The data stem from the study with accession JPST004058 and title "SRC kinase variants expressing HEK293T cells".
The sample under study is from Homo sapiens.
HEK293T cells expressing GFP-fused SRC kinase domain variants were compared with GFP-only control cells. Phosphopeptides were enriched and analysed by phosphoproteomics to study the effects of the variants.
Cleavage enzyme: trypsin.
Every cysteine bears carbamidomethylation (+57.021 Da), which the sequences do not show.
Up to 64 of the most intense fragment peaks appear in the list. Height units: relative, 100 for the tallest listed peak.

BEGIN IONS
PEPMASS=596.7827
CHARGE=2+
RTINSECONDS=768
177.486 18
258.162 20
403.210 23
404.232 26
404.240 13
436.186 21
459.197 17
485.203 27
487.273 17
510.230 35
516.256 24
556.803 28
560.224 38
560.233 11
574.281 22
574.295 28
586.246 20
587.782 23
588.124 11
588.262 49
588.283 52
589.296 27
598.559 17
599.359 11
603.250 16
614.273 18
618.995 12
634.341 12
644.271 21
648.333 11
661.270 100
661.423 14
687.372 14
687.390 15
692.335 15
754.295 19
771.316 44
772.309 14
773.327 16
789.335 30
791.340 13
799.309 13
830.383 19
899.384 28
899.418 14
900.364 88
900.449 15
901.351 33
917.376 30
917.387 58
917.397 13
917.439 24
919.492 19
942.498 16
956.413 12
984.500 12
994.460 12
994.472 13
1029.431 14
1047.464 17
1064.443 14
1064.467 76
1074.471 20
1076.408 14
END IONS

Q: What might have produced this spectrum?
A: KFQQTAAY[+79.9663]R, secure, 99%

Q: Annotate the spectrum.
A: 560.224 = y4; 661.270 = y5; 789.335 = y6; 917.387 = y7; 459.197 = y7++; 1064.467 = y8; 404.232 = b3; 771.316 = y6-H2O; 772.309 = y6-NH3; 899.384 = y7-H2O; 900.364 = y7-NH3; 258.162 = b2-H2O; 587.782 = p-H2O++; 588.262 = p-NH3++

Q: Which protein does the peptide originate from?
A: Leucine zipper transcription factor-like protein 1 (LZTFL1, Q9NQ48), residues 264 to 272.